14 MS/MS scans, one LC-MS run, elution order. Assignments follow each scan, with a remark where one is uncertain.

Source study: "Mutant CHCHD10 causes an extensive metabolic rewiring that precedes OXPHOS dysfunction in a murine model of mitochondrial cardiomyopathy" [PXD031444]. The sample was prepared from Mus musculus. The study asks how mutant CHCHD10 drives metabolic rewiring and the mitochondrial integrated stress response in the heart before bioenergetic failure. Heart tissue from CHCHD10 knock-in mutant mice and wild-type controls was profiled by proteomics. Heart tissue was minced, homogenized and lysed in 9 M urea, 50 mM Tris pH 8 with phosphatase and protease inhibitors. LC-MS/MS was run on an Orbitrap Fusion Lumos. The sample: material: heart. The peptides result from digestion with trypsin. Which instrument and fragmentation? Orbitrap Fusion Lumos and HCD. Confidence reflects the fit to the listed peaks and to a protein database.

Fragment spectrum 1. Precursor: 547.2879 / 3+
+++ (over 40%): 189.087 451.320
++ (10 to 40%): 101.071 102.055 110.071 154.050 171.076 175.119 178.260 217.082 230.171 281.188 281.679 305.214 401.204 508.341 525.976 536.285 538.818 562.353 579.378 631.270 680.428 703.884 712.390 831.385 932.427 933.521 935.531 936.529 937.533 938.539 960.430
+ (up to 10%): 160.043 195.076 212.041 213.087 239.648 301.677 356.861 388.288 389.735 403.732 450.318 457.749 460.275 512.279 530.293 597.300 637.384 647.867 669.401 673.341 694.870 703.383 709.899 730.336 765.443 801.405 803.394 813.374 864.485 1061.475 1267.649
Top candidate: SEEERVTETQK[TMTpro], 0.99
Explained intensity: 46%
From protein: Radixin (Rdx, P26043)
Location: 510-520
Ion assignments: 451.320 [y1], 579.378 [y2], 680.428 [y3], 647.867 [y8(2+)], 712.390 [y9(2+)], 217.082 [b2], 631.270 [b5], 730.336 [b6], 831.385 [b7], 960.430 [b8], 1061.475 [b9], 562.353 [y2-NH3], 281.679 [y2-NH3(2+)], 703.383 [y9-H2O(2+)], 813.374 [b7-H2O], 189.087 [a2], 803.394 [a7], 932.427 [a8], 101.071 [Q immonium], 102.055 [E immonium], 305.214 [whole tag], 703.884 [y9-H2O(2+) M+1]

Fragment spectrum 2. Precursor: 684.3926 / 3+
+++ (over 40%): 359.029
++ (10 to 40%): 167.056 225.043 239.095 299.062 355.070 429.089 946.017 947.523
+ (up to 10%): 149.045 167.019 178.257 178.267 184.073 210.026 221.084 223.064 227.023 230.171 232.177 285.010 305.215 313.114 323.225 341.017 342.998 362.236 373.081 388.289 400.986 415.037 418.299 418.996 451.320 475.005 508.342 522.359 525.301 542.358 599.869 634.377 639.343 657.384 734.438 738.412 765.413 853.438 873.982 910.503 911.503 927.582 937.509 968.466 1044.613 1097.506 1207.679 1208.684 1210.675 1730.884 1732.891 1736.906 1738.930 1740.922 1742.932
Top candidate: [TMTpro]-GYNVN[Deamidated]DEK[TMTpro]AK[TMTpro], 0.90
Explained intensity: 10%
From protein: Brain acid soluble protein 1 (Basp1, Q91XV3)
Location: 11-20
Ion assignments: 451.320 [y1], 522.359 [y2], 542.358 [y4(2+)], 599.869 [y5(2+)], 657.384 [y6(2+)], 362.236 [b1], 525.301 [b2], 639.343 [b3], 738.412 [b4], 853.438 [b5], 968.466 [b6], 1097.506 [b7], 765.413 [b8(2+)], 305.215 [whole tag]

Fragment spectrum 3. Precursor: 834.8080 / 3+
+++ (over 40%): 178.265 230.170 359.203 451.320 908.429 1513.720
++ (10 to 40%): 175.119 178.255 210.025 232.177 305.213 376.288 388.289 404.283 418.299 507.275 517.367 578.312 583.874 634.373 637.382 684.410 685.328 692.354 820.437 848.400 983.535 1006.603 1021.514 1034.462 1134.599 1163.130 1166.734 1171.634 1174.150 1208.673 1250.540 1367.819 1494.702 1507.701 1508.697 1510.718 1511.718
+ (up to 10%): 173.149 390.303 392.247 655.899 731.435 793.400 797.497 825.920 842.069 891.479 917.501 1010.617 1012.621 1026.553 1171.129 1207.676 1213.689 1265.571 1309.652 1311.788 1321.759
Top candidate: [TMTpro]-SDANTDLIGGSPK[TMTpro]GEK[TMTpro] at M+1, 0.99
Explained intensity: 32%
From protein: Monocarboxylate transporter 1 (Slc16a1, P53986)
Location: 220-235
Ion assignments: 451.320 [y1], 637.382 [y3], 1166.734 [y5], 583.874 [y5(2+)], 655.899 [y7(2+)], 1367.819 [y8], 684.410 [y8(2+)], 797.497 [y10(2+)], 392.247 [b1], 507.275 [b2], 578.312 [b3], 692.354 [b4], 793.400 [b5], 908.429 [b6], 1021.514 [b7], 1134.599 [b8], 305.213 [whole tag]

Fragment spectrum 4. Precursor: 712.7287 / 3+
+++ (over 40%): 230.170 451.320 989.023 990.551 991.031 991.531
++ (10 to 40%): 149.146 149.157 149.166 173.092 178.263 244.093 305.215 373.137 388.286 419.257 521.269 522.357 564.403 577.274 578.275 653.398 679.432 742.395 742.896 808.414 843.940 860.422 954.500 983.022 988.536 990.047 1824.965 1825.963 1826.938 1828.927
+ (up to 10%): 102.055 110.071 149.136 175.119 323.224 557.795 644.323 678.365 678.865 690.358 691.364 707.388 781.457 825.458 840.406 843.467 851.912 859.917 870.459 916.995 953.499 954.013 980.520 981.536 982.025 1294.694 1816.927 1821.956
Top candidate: not identified

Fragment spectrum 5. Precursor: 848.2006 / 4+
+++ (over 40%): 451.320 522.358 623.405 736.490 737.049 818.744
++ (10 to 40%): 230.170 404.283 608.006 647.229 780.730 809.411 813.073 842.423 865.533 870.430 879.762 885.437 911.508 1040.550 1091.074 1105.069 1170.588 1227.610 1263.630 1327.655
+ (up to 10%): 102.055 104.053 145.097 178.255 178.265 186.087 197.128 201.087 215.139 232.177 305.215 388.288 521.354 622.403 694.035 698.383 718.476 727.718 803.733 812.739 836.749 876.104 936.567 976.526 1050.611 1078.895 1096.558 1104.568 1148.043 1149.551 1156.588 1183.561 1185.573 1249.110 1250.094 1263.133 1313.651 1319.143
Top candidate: [TMTpro]-VK[TMTpro]EMTERLED[Dehydrated]EEEMNAELTAK[TMTpro], 0.25 or [TMTpro]-VK[TMTpro]EMTERLE[Dehydrated]DEEEMNAELTAK[TMTpro], 0.15 or [TMTpro]-VK[TMTpro]E[Dehydrated]MTERLEDEEEMNAELTAK[TMTpro], 0.15 or [TMTpro]-VK[TMTpro]EMTE[Dehydrated]RLEDEEEMNAELTAK[TMTpro], 0.15 or none of these, 0.30
Ion assignments (top candidate): 451.320 [y1], 522.358 [y2], 623.405 [y3], 736.490 [y4], 865.533 [y5], 936.567 [y6], 1050.611 [y7], 404.283 [b1], 911.508 [b10(2+)], 608.006 [b10(3+)], 1040.550 [b12(2+)], 694.035 [b12(3+)], 1105.069 [b13(2+)], 737.049 [b13(3+)], 1170.588 [b14(2+)], 780.730 [b14(3+)], 1227.610 [b15(2+)], 818.744 [b15(3+)], 1263.133 [b16(2+)], 842.423 [b16(3+)], 1327.655 [b17(2+)], 885.437 [b17(3+)], 718.476 [y4-H2O], 1096.558 [b13-NH3(2+)], 1319.143 [b17-NH3(2+)], 186.087 [NA internal], 197.128 [LT-H2O internal], 201.087 [AE internal], 215.139 [LT internal], 102.055 [E immonium], 104.053 [M immonium], 305.215 [whole tag], 1263.630 [b16(2+) M+1]

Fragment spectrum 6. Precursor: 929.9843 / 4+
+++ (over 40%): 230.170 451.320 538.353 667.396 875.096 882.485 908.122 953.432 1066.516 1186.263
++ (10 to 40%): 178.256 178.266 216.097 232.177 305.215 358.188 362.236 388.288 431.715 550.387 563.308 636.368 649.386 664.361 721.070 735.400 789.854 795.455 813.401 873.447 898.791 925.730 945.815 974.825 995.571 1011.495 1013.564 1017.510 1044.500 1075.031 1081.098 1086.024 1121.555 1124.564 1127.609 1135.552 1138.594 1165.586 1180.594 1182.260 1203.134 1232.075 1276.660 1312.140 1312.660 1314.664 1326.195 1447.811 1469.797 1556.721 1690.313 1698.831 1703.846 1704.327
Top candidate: none found

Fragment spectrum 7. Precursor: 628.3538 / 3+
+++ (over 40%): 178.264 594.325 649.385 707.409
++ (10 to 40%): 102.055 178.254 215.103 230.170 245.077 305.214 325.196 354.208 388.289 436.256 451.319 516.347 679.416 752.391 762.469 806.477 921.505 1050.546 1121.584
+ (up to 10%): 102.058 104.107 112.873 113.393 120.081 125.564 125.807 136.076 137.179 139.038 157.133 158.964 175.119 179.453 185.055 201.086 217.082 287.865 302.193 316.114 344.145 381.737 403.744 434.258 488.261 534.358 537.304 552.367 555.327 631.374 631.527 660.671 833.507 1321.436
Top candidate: [TMTpro]-MTGLVDEAID[Dehydrated]TK[TMTpro], 0.60 or [TMTpro]-MTGLVDEAIDT[Dehydrated]K[TMTpro], 0.30
From protein: Vinculin (Vcl, Q64727)
Location: 709-720
Ion assignments (top candidate): 451.319 [y1], 552.367 [y2], 649.385 [y3], 325.196 [y3(2+)], 762.469 [y4], 381.737 [y4(2+)], 833.507 [y5], 436.256 [b1], 537.304 [b2], 594.325 [b3], 707.409 [b4], 806.477 [b5], 921.505 [b6], 1050.546 [b7], 1121.584 [b8], 534.358 [y2-H2O], 631.374 [y3-H2O], 679.416 [a4], 201.086 [EA internal], 215.103 [VD internal], 217.082 [DE-CO internal], 245.077 [DE internal], 316.114 [DEA internal], 344.145 [VDE internal], 102.055 [E immonium], 305.214 [whole tag]

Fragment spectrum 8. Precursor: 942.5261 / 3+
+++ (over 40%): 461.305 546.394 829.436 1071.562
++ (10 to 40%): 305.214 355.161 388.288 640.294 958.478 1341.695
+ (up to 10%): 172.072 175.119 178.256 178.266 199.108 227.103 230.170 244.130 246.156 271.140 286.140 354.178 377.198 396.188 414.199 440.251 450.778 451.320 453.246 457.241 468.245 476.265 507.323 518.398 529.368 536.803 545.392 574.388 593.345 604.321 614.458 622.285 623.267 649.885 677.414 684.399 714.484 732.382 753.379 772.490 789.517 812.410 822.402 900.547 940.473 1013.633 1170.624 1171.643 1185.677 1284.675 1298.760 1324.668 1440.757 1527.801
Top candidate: LK[TMTpro]PEQLGDISVGNVLEPGAGAVMAR, 0.99
Explained intensity: 79%
From protein: 3-ketoacyl-CoA thiolase A, peroxisomal (Acaa1a, Q921H8)
Location: 78-102
Ion assignments: 175.119 [y1], 246.156 [y2], 377.198 [y3], 476.265 [y4], 604.321 [y6], 732.382 [y8], 829.436 [y9], 958.478 [y10], 1071.562 [y11], 1170.624 [y12], 1284.675 [y13], 1341.695 [y14], 1440.757 [y15], 1527.801 [y16], 546.394 [b2], 772.490 [b4], 900.547 [b5], 450.778 [b5(2+)], 1013.633 [b6], 507.323 [b6(2+)], 1185.677 [b8], 593.345 [b8(2+)], 1298.760 [b9], 649.885 [b9(2+)], 812.410 [y9-NH3], 940.473 [y10-H2O], 1324.668 [y14-NH3], 529.368 [b2-NH3], 684.399 [b10-H2O(2+)], 518.398 [a2], 172.072 [GN internal], 199.108 [PE-CO internal], 227.103 [PE internal], 244.130 [SVG internal], 271.140 [VGN internal], 286.140 [LGD internal], 354.178 [PGAGA internal], 355.161 [PEQ internal], 414.199 [QLGD internal], 453.246 [PGAGAV internal], 468.245 [PEQL internal], 640.294 [PEQLGD internal], 305.214 [whole tag]

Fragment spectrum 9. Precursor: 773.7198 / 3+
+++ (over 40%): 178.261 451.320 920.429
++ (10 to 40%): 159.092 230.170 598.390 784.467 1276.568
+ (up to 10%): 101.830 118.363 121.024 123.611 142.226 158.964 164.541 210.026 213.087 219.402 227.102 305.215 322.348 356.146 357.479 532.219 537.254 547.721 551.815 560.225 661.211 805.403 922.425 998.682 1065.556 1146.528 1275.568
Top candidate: MREFGIADPEEIM[Oxidation]WFK[TMTpro], 0.90
Explained intensity: 53%
Ion assignments: 451.320 [y1], 598.390 [y2], 784.467 [y3], 805.403 [b7], 920.429 [b8], 1146.528 [b10], 1275.568 [b11], 213.087 [DP internal], 227.102 [PE internal], 356.146 [PEE internal], 159.092 [W immonium], 305.215 [whole tag], 1276.568 [b11 M+1]

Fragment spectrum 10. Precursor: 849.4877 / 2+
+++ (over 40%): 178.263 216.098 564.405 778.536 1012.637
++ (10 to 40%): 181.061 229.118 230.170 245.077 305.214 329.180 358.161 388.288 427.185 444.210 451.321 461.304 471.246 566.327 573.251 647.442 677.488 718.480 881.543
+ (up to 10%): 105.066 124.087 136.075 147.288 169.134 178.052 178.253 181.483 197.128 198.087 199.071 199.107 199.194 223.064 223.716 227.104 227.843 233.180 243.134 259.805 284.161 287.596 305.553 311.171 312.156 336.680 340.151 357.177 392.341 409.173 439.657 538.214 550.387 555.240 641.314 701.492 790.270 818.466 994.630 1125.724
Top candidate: SQIDELYATIK[TMTpro]I, 0.99
Explained intensity: 63%
From protein: Long-chain-fatty-acid--CoA ligase 1 (Acsl1, P41216)
Location: 688-699
Ion assignments: 564.405 [y2], 677.488 [y3], 778.536 [y4], 1012.637 [y6], 1125.724 [y7], 216.098 [b2], 329.180 [b3], 444.210 [b4], 573.251 [b5], 994.630 [y6-H2O], 198.087 [b2-H2O], 199.071 [b2-NH3], 311.171 [b3-H2O], 312.156 [b3-NH3], 427.185 [b4-NH3], 555.240 [b5-H2O], 229.118 [ID internal], 243.134 [EL internal], 245.077 [DE internal], 340.151 [IDE-H2O internal], 357.177 [QID internal], 358.161 [IDE internal], 471.246 [IDEL internal], 647.442 [TIK[TMTpro] internal], 718.480 [ATIK[TMTpro] internal], 136.075 [Y immonium], 305.214 [whole tag]

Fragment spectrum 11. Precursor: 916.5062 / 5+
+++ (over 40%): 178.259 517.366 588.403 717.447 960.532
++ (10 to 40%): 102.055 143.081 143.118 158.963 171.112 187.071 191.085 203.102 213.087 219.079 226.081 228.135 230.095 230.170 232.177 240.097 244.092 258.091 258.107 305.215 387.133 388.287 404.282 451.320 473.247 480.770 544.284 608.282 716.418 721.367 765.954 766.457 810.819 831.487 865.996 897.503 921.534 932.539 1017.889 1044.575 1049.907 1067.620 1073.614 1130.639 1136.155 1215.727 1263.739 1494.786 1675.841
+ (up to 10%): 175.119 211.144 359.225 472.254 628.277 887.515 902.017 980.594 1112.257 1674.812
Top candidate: [TMTpro]-VLAENEIGIGEPC[Carbamidomethyl]ETTEPVK[TMTpro]AAEVPAPIRDLSMK[TMTpro] at M+2, 0.99
Explained intensity: 68%
From protein: Titin (Ttn, A2ASS6)
Location: 29228-29261
Ion assignments: 451.320 [y1], 897.503 [y5], 1263.739 [y8], 716.418 [y10(2+)], 765.954 [y11(2+)], 865.996 [y13(2+)], 1215.727 [y17(2+)], 810.819 [y17(3+)], 887.515 [y19(3+)], 1049.907 [y23(3+)], 404.282 [b1], 517.366 [b2], 588.403 [b3], 717.447 [b4], 831.487 [b5], 960.532 [b6], 1073.614 [b7], 1130.639 [b8], 932.539 [a6], 143.081 [AA internal], 143.118 [IG-CO internal], 171.112 [IG internal], 187.071 [GE internal], 191.085 [SM-CO internal], 203.102 [TT internal], 211.144 [PI internal], 219.079 [SM internal], 226.081 [EN-H2O internal], 228.135 [GIG internal], 230.095 [PC[Carbamidomethyl]-CO internal], 244.092 [EN internal], 258.091 [PC[Carbamidomethyl] internal], 387.133 [EPC[Carbamidomethyl] internal], 472.254 [RDLS internal], 102.055 [E immonium], 305.215 [whole tag], 766.457 [y11(2+) M+1]

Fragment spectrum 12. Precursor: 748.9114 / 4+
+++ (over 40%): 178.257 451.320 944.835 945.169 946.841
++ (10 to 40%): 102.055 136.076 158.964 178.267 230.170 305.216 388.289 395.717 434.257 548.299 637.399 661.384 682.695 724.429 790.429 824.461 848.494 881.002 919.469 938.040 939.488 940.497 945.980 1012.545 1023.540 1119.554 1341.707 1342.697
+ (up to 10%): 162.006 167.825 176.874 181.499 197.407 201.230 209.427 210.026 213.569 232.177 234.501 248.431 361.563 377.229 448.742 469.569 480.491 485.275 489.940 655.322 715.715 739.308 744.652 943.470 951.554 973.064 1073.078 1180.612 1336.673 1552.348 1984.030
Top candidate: [TMTpro]-ENLEEEAIIMK[TMTpro]DVPNWK[TMTpro] with a sodium ion in place of a proton (+21.982 Da); the site is not settled, 0.90
From protein: NADH dehydrogenase [ubiquinone] 1 alpha subcomplex subunit 13 (Ndufa13, Q9ERS2)
Location: 89-105
Ion assignments: 451.320 [y1], 637.399 [y2], 848.494 [y4], 824.461 [y8(2+)], 881.002 [y9(2+)], 973.064 [y11(2+)], 434.257 [b1], 548.299 [b2], 661.384 [b3], 790.429 [b4], 919.469 [b5], 1119.554 [b7], 1023.540 [b12(2+)], 1073.078 [b13(2+)], 744.652 [precursor-NH3(4+)], 102.055 [E immonium], 305.216 [whole tag]

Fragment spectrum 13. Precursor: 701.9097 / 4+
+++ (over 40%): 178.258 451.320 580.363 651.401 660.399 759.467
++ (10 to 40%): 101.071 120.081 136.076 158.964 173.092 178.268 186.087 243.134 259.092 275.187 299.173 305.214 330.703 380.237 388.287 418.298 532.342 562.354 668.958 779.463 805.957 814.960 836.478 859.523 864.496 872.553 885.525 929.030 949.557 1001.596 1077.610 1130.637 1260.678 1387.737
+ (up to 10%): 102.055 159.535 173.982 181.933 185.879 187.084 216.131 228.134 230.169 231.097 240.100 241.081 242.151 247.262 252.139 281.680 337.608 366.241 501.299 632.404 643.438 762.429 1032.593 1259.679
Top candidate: LNQVLEEEQK[TMTpro]LVQLGQAEK[TMTpro], 0.99
Explained intensity: 49%
From protein: Ubiquinone biosynthesis protein COQ9, mitochondrial (Coq9, Q8K1Z0)
Location: 152-170
Ion assignments: 451.320 [y1], 580.363 [y2], 651.401 [y3], 779.463 [y4], 836.478 [y5], 949.557 [y6], 1077.610 [y7], 660.399 [y12(3+)], 228.134 [b2], 814.960 [b11(2+)], 864.496 [b12(2+)], 562.354 [y2-H2O], 281.680 [y2-H2O(2+)], 762.429 [y4-NH3], 805.957 [b11-H2O(2+)], 186.087 [GQ internal], 231.097 [EE-CO internal], 241.081 [EE-H2O internal], 242.151 [QL internal], 243.134 [LE internal], 259.092 [EE internal], 299.173 [QLG internal], 101.071 [Q immonium], 102.055 [E immonium], 305.214 [whole tag]

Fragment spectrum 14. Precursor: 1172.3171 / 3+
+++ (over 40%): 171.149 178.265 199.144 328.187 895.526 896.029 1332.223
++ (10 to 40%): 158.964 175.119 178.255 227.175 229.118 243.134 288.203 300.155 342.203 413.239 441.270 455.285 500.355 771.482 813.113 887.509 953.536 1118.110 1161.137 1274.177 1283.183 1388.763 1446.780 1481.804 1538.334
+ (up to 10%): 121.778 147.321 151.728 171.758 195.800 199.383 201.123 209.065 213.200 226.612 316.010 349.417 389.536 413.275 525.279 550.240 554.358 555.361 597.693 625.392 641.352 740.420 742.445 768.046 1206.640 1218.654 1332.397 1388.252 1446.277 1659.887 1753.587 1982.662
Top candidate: VVELLADIVQNSSLEDSQIEK[TMTpro]ERDVILR, 0.90
Explained intensity: 58%
From protein: Cytochrome b-c1 complex subunit 1, mitochondrial (Uqcrc1, Q9CZ13)
Location: 143-170
Ion assignments: 175.119 [y1], 288.203 [y2], 500.355 [y4], 771.482 [y6], 895.526 [y12(2+)], 1161.137 [y17(2+)], 1388.252 [y21(2+)], 199.144 [b2], 328.187 [b3], 441.270 [b4], 554.358 [b5], 625.392 [b6], 740.420 [b7], 171.149 [a2], 413.275 [a4], 201.123 [SL internal], 227.175 [LL internal], 229.118 [VE internal], 243.134 [EL internal], 300.155 [LAD internal], 342.203 [VEL internal], 413.239 [LLAD internal], 455.285 [VELL internal], 896.029 [y12(2+) M+1], 1388.763 [y21(2+) M+1]